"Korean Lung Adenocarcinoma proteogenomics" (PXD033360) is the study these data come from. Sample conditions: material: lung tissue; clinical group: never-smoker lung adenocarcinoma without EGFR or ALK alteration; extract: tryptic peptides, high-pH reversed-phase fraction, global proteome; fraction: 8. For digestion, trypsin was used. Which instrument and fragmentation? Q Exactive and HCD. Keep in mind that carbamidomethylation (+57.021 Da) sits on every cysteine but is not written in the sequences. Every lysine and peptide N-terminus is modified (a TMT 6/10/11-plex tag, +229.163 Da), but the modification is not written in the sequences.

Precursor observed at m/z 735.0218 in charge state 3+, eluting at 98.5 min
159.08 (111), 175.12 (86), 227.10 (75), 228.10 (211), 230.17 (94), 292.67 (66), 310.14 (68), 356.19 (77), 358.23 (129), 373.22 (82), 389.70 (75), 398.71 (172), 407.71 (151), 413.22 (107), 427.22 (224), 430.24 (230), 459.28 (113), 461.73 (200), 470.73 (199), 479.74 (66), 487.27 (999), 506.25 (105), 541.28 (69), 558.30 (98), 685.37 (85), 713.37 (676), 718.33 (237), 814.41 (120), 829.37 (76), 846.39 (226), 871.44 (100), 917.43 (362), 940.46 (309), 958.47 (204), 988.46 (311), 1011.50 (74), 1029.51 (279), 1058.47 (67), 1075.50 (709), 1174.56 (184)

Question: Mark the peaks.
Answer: y1 175.12 | y3 373.22 | y4 430.24 | y5 558.30 | y6 718.33 | y7 846.39 | y8 917.43 | y9 988.46 | y10 1075.50 | y11 1174.56 | b2 358.23 | b3 487.27 | b5 713.37 | b6 814.41 | b7 871.44 | b8 958.47 | b9 1029.51 | y3-NH3 356.19 | y4-NH3 413.22 | y5-NH3 541.28 | y7-NH3 829.37 | y10-NH3 1058.47 | b8-H2O 940.46 | b9-H2O 1011.50 | a3 459.28 | a5 685.37 | int. TG 159.08 | int. EP 227.10 | intact tag 230.17

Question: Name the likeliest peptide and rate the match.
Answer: {"GAEPETGSAVSAAQCQGPTR": "very strong, 99%"}

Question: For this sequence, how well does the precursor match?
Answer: Calc. m/z 735.0252, error -4.6 ppm.